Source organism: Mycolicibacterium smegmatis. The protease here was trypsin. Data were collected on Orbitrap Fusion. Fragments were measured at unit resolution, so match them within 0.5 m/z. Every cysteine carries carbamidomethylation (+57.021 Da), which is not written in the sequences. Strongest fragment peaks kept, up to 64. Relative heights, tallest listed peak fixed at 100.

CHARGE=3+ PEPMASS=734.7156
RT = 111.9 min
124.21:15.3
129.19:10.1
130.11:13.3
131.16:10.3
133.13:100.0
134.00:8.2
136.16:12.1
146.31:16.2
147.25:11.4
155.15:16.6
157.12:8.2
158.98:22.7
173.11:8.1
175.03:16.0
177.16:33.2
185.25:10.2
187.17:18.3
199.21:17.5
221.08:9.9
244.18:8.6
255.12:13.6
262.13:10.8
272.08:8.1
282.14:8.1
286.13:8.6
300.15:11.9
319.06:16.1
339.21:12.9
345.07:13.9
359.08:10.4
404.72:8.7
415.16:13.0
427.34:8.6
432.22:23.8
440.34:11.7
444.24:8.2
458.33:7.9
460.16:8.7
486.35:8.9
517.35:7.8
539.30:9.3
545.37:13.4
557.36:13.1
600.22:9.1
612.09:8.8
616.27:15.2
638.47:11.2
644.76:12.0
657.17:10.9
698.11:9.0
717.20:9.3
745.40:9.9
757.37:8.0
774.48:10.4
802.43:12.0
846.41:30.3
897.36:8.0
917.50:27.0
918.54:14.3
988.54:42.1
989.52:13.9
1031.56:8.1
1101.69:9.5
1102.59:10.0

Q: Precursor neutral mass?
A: 2201.125 Da, i.e. (m/z − 1.00728) × 3.

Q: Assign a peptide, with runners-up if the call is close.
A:
- DAIDGLATCALLAATEALLGDK (99%)

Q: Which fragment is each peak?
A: y10 = 988.54; y8 = 846.41; y9 = 917.50; y4 = 432.22; a2 = 158.98; b2 = 187.17; y3 = 319.06; y6 = 616.27; y9 isotope = 918.54; y10 isotope = 989.52; y5 = 545.37; y1-NH3 = 130.11; b4 = 415.16; b3 = 300.15; y2 = 262.13; y7 = 745.40; y11 = 1101.69; y2-H2O = 244.18; a5 = 444.24; b3-H2O = 282.14; a3 = 272.08; b8 = 757.37

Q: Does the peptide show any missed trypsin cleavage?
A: None present.

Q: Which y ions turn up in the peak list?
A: y2, y3, y4, y5, y6, y7, y8, y9, y10 and y11.